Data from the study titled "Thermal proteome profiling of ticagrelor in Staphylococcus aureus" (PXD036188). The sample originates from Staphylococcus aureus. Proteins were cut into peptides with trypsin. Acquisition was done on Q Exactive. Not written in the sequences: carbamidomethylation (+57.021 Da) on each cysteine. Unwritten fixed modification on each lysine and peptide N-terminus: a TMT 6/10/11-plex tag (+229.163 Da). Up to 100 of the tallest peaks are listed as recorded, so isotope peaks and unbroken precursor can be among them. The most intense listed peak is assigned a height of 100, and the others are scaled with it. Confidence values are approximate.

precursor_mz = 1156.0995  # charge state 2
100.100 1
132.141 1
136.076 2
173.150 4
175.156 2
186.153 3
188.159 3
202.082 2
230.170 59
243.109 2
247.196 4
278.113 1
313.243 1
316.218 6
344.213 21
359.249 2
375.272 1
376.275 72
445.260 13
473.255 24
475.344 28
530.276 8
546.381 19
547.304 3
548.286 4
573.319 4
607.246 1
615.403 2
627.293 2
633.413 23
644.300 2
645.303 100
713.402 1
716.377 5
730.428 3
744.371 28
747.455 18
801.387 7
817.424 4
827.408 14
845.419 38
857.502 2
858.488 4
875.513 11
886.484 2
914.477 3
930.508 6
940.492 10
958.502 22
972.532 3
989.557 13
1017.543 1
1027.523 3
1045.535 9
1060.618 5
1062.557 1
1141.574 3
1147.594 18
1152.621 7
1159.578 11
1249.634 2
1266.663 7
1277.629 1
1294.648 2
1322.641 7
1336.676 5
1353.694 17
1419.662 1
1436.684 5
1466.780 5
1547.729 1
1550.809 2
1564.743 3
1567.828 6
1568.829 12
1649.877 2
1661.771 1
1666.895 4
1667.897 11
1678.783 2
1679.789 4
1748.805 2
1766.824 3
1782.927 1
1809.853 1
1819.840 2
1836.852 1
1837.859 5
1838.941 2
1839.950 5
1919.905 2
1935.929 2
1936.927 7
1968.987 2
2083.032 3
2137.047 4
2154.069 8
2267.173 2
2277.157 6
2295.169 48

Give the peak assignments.
136.076	imm. Y
202.082	internal SN
230.170	whole tag
243.109	internal NQ
278.113	internal NY
316.218	a1
344.213	b1
359.249	y1-NH3
376.275	y1
445.260	a2
473.255	b2
475.344	y2
530.276	b3
546.381	y3
615.403	y4-H2O
627.293	b4-H2O
633.413	y4
645.303	b4
716.377	a5
730.428	y5-NH3
744.371	b5
747.455	y5
817.424	a6
827.408	b6-H2O
845.419	b6
857.502	y6-H2O
858.488	y6-NH3
875.513	y6
930.508	a7
940.492	b7-H2O
958.502	b7
972.532	y7-NH3
989.557	y7
1017.543	a8
1027.523	b8-H2O
1045.535	b8
1141.574	b9-H2O
1147.594	precursor-NH3^2
1152.621	y8
1159.578	b9
1249.634	y9-NH3
1266.663	y9
1294.648	a10
1322.641	b10
1336.676	y10-NH3
1353.694	y10
1419.662	b11-NH3
1436.684	b11
1466.780	y11
1547.729	b12-NH3
1550.809	y12-NH3
1564.743	b12
1567.828	y12
1649.877	y13-NH3
1661.771	b13-NH3
1666.895	y13
1678.783	b13
1748.805	b14-NH3
1819.840	b15-NH3
1836.852	b15
1838.941	y15
1935.929	b16

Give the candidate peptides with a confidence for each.
NEGDVTISNYNQNSAVK
P(correct): 0.99
Alternatives: none close

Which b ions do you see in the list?
b1, b2, b3, b4, b5, b6, b7, b8, b9, b10, b11, b12, b13, b15 and b16.

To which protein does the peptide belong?
NERD domain-containing protein (D7S40_11660, A0A641A525), residues 247 to 263; it is shared, with other genes numbering 10.

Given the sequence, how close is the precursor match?
Expected m/z 1156.1002; deviation -0.6 ppm.